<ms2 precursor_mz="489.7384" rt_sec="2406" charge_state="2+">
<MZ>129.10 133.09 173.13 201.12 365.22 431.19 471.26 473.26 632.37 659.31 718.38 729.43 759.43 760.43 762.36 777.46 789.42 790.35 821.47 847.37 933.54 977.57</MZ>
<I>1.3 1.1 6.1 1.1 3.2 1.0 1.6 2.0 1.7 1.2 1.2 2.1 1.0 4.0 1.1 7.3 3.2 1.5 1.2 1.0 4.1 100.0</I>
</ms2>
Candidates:
1) TERANSMGL | probable, 90%
Elemental formula: C38H67N13O15S; Error: +2.3 ppm; Intensity explained: 3%; From protein: Squalene synthase (FDFT1, P37268); Protein positions: 201-209; Stretches of unproven order: T1-S6
Fragment assignments: 790.35 is b7; 659.31 is b6; 762.36 is a7; 847.37 is b8

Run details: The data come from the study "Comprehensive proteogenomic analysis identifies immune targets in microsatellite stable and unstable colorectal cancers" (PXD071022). Source organism: Homo sapiens. Conditions of this sample: material: primary tumor tissue (colon); clinical group: colorectal adenocarcinoma; extract: HLA class I peptides (W6/32 immunoprecipitation). The samples were not digested with a protease. Acquisition instrument: Orbitrap Ascend.